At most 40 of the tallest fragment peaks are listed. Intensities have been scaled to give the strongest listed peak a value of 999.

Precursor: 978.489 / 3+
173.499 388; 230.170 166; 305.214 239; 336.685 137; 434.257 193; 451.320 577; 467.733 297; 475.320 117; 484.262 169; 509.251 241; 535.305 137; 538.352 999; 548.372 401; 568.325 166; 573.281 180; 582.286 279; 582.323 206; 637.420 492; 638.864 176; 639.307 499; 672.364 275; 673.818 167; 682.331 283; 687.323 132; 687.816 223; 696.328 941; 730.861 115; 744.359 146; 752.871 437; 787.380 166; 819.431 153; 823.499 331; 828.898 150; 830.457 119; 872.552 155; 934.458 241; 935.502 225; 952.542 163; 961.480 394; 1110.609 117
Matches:
1. (tmtpro)-ETHFDTQNNISTMSAEWVSK(tmtpro) - high, 99%
Modified residues: a TMTpro tag on the N-terminus and a TMTpro tag on K20
Formula: C115[13C]14H199N29[15N]4O42S
Theoretical neutral mass: 2932.4522 Da
Stretches of unproven order: T6-Q7, S11-M13, S14-A15
Fragment assignments: 451.320 y1+, 538.352 y2+, 637.420 y3+, 823.499 y4+, 952.542 y5+, 1110.609 y7+, 434.257 b1+, 535.305 b2+, 672.364 b3+, 336.685 b3++, 819.431 b4+, 934.458 b5+, 467.733 b5++, 582.286 b7++, 639.307 b8++, 696.328 b9++, 752.871 b10++, 509.251 b6-H2O++, 573.281 b7-H2O++, 687.323 b9-H2O++, 687.816 b9-NH3++, 744.359 b10-NH3++, 787.380 b11-H2O++, 305.214 tag ion

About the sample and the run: The sample originates from Rattus norvegicus. Sample conditions: material: whole brain. For digestion, trypsin was used. Run on Orbitrap Fusion, fragmented with HCD.